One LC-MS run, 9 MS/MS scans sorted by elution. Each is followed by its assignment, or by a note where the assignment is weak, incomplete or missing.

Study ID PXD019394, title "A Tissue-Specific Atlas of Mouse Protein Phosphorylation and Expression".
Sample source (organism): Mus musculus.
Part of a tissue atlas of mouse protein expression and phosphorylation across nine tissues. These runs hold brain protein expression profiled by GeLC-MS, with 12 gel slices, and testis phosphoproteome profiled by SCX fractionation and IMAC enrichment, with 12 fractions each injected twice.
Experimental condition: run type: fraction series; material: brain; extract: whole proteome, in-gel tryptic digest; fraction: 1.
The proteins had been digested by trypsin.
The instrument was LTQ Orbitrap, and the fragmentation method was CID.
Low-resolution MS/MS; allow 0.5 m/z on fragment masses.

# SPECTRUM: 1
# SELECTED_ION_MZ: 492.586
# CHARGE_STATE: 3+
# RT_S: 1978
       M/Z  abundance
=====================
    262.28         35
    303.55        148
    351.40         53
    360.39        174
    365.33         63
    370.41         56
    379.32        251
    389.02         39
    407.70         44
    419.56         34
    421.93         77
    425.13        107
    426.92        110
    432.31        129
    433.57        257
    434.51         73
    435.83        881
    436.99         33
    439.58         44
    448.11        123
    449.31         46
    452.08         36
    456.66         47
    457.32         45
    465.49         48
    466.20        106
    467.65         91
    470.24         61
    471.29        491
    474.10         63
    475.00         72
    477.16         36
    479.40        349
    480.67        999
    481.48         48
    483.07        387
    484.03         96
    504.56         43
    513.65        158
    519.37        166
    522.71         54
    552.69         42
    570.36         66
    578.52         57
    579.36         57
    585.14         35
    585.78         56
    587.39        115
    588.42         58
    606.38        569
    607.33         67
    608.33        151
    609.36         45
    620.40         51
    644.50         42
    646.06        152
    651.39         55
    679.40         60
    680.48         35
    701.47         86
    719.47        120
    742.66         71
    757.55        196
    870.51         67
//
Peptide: SSRPDTLLSSEQR, 0.99
Modified residues: none | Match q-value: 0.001 | Source protein: Microtubule-associated protein 1A (Map1a, Q9QYR6) | Residues: 2378-2390
Annotation:
m/z 360.39: y6²⁺
m/z 379.32: b7²⁺
m/z 426.92: b8-H2O²⁺
m/z 432.31: y3
m/z 435.83: b8²⁺
m/z 467.65: y8²⁺
m/z 479.40: b9²⁺
m/z 519.37: y4
m/z 587.39: b11²⁺
m/z 606.38: y5
m/z 607.33: y5 iso1
m/z 644.50: b6
m/z 701.47: y6-H2O
m/z 719.47: y6
m/z 757.55: b7
m/z 870.51: b8

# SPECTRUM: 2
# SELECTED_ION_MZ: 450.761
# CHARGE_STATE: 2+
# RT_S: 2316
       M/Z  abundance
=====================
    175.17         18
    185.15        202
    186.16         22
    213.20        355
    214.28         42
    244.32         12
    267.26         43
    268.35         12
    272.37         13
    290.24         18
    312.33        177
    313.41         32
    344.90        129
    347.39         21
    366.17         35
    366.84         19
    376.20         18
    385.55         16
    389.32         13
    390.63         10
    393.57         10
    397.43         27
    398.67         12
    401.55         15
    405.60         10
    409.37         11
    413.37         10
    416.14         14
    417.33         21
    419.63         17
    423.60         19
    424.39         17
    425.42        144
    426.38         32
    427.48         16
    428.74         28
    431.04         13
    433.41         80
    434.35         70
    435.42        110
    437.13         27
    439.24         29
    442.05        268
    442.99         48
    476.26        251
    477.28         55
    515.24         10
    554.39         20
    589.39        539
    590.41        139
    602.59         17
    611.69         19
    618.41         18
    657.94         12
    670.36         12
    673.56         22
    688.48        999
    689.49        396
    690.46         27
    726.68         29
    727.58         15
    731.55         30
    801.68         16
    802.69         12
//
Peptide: VLVLED[+57.0215]R, 0.40; VLVLE[+57.0215]DR, 0.35
Same sequence; the site is what is uncertain.
Annotation, taking the likeliest candidate:
m/z 185.15: a2
m/z 213.20: b2
m/z 312.33: b3
m/z 344.90: y5²⁺
m/z 347.39: y2
m/z 397.43: a4
m/z 425.42: b4
m/z 426.38: b4 iso1
m/z 442.05: precursor-H2O²⁺
m/z 476.26: y3
m/z 477.28: y3 iso1
m/z 589.39: y4
m/z 590.41: y4 iso1
m/z 688.48: y5
m/z 689.49: y5 iso1

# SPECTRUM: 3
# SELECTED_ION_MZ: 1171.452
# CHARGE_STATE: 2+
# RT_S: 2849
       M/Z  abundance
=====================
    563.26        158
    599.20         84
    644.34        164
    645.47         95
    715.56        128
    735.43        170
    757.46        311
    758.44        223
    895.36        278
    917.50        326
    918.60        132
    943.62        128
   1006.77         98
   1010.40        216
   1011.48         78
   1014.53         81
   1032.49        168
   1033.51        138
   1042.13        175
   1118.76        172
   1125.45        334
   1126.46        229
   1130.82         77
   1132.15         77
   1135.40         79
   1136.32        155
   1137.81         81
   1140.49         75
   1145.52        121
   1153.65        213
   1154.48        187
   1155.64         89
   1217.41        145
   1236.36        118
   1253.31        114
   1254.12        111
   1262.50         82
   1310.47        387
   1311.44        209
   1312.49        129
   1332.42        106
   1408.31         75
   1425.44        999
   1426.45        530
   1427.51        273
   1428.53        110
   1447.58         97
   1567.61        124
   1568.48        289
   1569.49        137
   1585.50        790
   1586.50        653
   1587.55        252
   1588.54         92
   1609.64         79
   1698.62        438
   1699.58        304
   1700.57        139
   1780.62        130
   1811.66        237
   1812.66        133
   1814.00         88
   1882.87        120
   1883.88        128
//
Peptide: C[+57.0215]VAEALLC[+57.0215]N[+0.9840]GQDDC[+57.0215]GDGSDER, 0.98
Modified residues: carbamidomethylation on C1, carbamidomethylation on C8, deamidation on N9 and carbamidomethylation on C14 | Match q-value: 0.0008 | Source protein: Prolow-density lipoprotein receptor-related protein 1 (Lrp1, Q91ZX7) | Residues: 2918-2938
Annotation:
m/z 563.26: y5
m/z 644.34: b6
m/z 735.43: y7
m/z 757.46: b7
m/z 895.36: y8
m/z 917.50: b8
m/z 918.60: b8 iso1
m/z 1010.40: y9
m/z 1011.48: y9 iso1
m/z 1014.53: b9-H2O
m/z 1032.49: b9
m/z 1033.51: b9 iso1
m/z 1042.13: y19²⁺
m/z 1125.45: y10
m/z 1126.46: y10 iso1
m/z 1310.47: y12
m/z 1311.44: y12 iso1
m/z 1425.44: y13
m/z 1426.45: y13 iso1
m/z 1447.58: b13
m/z 1568.48: y14-NH3
m/z 1569.49: y14-NH3 iso1
m/z 1585.50: y14
m/z 1586.50: y14 iso1
m/z 1698.62: y15
m/z 1699.58: y15 iso1
m/z 1811.66: y16
m/z 1812.66: y16 iso1
m/z 1882.87: y17
m/z 1883.88: y17 iso1

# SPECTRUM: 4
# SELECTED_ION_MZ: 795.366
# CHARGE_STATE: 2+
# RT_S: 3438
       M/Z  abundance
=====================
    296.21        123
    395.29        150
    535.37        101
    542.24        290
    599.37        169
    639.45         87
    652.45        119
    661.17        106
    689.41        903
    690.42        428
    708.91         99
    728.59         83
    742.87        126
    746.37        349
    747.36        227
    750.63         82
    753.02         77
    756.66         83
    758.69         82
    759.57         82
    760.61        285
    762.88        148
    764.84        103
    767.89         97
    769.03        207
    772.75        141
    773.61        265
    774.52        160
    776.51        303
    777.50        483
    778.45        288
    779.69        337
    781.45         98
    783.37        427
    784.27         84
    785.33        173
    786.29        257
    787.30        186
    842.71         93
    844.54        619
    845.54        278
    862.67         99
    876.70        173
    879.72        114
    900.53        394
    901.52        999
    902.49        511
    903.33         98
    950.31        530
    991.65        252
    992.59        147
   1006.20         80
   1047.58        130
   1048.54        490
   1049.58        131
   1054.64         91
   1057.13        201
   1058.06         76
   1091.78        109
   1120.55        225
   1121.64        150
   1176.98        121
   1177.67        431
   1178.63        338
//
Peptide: DPTVE[+57.0215]FPPDLC[+57.0215]SR, 0.40; DPTVEFPPD[+57.0215]LC[+57.0215]SR, 0.25
Same sequence; the site is what is uncertain.
Annotation, taking the likeliest candidate:
m/z 296.21: b3-H2O
m/z 395.29: b4-H2O
m/z 535.37: y4
m/z 599.37: b5
m/z 689.41: y11²⁺
m/z 746.37: b6
m/z 844.54: y7
m/z 845.54: y7 iso1
m/z 991.65: y8
m/z 992.59: y8 iso1
m/z 1177.67: y9
m/z 1178.63: y9 iso1

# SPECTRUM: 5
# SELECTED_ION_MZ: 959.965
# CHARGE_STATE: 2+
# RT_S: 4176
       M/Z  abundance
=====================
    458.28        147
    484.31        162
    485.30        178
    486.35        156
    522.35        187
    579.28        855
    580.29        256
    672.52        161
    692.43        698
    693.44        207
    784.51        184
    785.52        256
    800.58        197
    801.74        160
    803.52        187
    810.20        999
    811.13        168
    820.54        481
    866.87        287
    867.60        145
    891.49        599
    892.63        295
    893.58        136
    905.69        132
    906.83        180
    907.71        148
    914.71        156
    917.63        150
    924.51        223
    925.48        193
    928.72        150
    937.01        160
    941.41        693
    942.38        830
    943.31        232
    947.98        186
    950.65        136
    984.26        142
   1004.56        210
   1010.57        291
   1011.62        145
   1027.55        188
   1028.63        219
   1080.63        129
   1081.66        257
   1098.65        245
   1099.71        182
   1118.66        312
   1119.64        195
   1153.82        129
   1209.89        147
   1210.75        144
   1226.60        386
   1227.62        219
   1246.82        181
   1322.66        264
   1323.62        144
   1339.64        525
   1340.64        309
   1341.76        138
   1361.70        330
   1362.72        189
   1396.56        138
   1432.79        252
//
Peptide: LWWADQNLAQLGTC[+57.0215]NK isolated at M+1, 0.99
Modified residues: carbamidomethylation on C14 | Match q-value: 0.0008 | Source protein: Low-density lipoprotein receptor-related protein 1B (Lrp1b, Q9JI18) | Residues: 1790-1805
Annotation:
m/z 458.28: a3
m/z 486.35: b3
m/z 522.35: y4
m/z 579.28: y5
m/z 580.29: y5 iso1
m/z 672.52: b5 or y12-H2O²⁺
m/z 692.43: y6
m/z 693.44: y6 iso1
m/z 800.58: b6
m/z 810.20: y14²⁺
m/z 820.54: y7
m/z 891.49: y8
m/z 892.63: y8 iso1
m/z 950.65: precursor-H2O²⁺
m/z 1004.56: y9
m/z 1010.57: b8-NH3
m/z 1011.62: b8-NH3 iso1
m/z 1027.55: b8
m/z 1080.63: b9-H2O
m/z 1081.66: b9-NH3
m/z 1098.65: b9
m/z 1099.71: b9 iso1
m/z 1118.66: y10
m/z 1119.64: y10 iso1
m/z 1226.60: b10
m/z 1227.62: b10 iso1
m/z 1246.82: y11
m/z 1322.66: b11-NH3
m/z 1323.62: b11-NH3 iso1
m/z 1339.64: b11
m/z 1340.64: b11 iso1
m/z 1361.70: y12
m/z 1362.72: y12 iso1
m/z 1432.79: y13

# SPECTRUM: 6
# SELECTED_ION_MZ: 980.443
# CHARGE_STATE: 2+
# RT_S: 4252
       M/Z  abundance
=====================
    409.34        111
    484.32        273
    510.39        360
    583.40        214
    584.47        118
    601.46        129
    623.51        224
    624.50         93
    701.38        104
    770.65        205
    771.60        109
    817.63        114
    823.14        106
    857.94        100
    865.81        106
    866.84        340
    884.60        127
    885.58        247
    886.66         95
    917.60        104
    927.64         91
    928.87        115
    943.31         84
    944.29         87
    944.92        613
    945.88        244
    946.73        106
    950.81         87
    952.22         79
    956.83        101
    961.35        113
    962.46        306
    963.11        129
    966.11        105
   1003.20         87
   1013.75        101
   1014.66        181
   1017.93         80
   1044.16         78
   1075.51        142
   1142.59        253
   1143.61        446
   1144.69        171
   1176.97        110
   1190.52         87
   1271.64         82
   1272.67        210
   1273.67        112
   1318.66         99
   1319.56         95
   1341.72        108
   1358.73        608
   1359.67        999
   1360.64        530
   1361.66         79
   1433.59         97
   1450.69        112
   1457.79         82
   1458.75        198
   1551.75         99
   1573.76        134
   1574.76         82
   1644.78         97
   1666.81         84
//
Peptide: EVSADVSEEEN[+0.9840]FLTDFK, 0.98
Modified residues: deamidation on N11 | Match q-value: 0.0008 | Source protein: Receptor-type tyrosine-protein phosphatase zeta (Ptprz1, B9EKR1) | Residues: 570-586
Annotation:
m/z 409.34: y3
m/z 484.32: b5-H2O
m/z 510.39: y4
m/z 583.40: b6-H2O
m/z 601.46: b6
m/z 623.51: y5
m/z 624.50: y5 iso1
m/z 770.65: y6
m/z 771.60: y6 iso1
m/z 823.14: y14²⁺
m/z 866.84: y15²⁺
m/z 885.58: y7
m/z 886.66: y7 iso1
m/z 1014.66: y8
m/z 1075.51: b10
m/z 1143.61: y9
m/z 1144.69: y9 iso1
m/z 1190.52: b11
m/z 1272.67: y10
m/z 1273.67: y10 iso1
m/z 1341.72: y11-H2O
m/z 1359.67: y11
m/z 1360.64: y11 iso1
m/z 1450.69: b13
m/z 1458.75: y12
m/z 1551.75: b14
m/z 1573.76: y13
m/z 1574.76: y13 iso1
m/z 1644.78: y14
m/z 1666.81: b15

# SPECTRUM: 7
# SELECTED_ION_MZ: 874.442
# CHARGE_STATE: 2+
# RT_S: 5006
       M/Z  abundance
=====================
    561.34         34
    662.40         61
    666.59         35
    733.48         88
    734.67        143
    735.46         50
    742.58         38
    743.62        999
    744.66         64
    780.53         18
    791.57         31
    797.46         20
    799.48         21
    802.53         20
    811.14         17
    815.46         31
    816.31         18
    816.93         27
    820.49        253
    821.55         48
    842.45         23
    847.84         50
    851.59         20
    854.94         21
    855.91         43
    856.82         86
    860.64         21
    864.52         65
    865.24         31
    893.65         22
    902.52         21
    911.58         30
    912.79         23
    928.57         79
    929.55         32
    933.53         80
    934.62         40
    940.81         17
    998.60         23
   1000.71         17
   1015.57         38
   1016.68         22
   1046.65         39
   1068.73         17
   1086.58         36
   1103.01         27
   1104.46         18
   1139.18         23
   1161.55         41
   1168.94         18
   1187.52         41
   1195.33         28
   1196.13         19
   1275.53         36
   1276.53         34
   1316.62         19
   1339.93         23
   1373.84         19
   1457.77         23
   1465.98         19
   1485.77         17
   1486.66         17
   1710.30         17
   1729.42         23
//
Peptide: DFPLNDLLSATE[+57.0215]LDK, 0.50; DFPLNDLLSATELD[+57.0215]K, 0.25
Same sequence; the site is what is uncertain.
Annotation, taking the likeliest candidate:
m/z 561.34: y4
m/z 662.40: y5
m/z 733.48: y6
m/z 734.67: y13-H2O²⁺
m/z 743.62: y13²⁺
m/z 797.46: b7-H2O
m/z 815.46: b7
m/z 816.31: b7 iso1
m/z 816.93: y14²⁺
m/z 820.49: y7
m/z 821.55: y7 iso1
m/z 911.58: b8-NH3
m/z 928.57: b8
m/z 929.55: b8 iso1
m/z 933.53: y8
m/z 934.62: y8 iso1
m/z 998.60: b9-NH3
m/z 1015.57: b9
m/z 1016.68: b9 iso1
m/z 1046.65: y9
m/z 1086.58: b10
m/z 1187.52: b11

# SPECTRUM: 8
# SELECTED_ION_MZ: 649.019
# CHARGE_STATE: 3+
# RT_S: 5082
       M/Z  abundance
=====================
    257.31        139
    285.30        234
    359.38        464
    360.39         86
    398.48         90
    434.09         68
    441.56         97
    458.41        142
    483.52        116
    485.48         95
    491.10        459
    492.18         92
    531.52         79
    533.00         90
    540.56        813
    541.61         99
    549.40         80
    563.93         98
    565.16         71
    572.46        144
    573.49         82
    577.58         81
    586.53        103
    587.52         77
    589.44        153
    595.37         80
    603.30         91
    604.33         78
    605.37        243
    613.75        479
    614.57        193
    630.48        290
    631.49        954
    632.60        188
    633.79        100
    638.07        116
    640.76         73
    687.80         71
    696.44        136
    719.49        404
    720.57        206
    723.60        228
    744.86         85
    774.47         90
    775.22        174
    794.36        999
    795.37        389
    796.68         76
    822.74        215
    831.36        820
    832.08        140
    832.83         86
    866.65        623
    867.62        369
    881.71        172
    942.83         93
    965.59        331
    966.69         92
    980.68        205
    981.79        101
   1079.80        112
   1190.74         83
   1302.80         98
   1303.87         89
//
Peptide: [+57.0215]-NLISPELGVVFFNVPDK, 0.70
Annotation:
m/z 257.31: a2
m/z 285.30: b2
m/z 359.38: y3
m/z 360.39: y3 iso1
m/z 398.48: b3
m/z 434.09: y7²⁺
m/z 441.56: b8²⁺
m/z 458.41: y4
m/z 483.52: y8²⁺
m/z 485.48: b4
m/z 491.10: b9²⁺
m/z 531.52: b10-H2O²⁺
m/z 533.00: y9²⁺
m/z 540.56: b10²⁺
m/z 572.46: y5
m/z 613.75: b11²⁺
m/z 687.80: b12²⁺
m/z 719.49: y6
m/z 720.57: y6 iso1
m/z 744.86: b13²⁺
m/z 774.47: y14²⁺
m/z 794.36: b14²⁺
m/z 796.68: a7
m/z 831.36: y15²⁺
m/z 866.65: y7
m/z 867.62: y7 iso1
m/z 881.71: b8
m/z 965.59: y8
m/z 966.69: y8 iso1
m/z 980.68: b9
m/z 981.79: b9 iso1
m/z 1079.80: b10

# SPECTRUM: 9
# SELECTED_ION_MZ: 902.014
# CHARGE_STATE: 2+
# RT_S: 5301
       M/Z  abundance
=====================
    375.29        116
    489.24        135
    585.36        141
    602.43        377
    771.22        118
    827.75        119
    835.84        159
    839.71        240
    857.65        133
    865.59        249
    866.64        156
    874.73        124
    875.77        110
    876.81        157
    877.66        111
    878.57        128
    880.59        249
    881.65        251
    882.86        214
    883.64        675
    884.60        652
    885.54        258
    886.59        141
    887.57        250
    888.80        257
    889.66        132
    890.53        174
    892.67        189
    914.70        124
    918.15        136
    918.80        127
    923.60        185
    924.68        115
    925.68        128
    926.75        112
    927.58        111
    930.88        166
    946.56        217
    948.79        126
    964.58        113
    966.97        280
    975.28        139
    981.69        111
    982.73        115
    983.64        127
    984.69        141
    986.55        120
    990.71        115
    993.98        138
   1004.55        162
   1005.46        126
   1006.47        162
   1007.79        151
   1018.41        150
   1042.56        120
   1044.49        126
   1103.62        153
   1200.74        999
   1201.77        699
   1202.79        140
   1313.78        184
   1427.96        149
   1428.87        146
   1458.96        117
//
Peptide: NFINLPIYQQLLGLR isolated at M+1, 0.35
Annotation:
m/z 375.29: b3
m/z 489.24: b4
m/z 585.36: b5-NH3
m/z 602.43: b5
m/z 771.22: y13²⁺
m/z 892.67: precursor-H2O²⁺
m/z 990.71: y8
m/z 1103.62: b9 or y9
m/z 1200.74: y10
m/z 1201.77: y10 iso1
m/z 1313.78: y11
m/z 1427.96: y12
m/z 1428.87: y12 iso1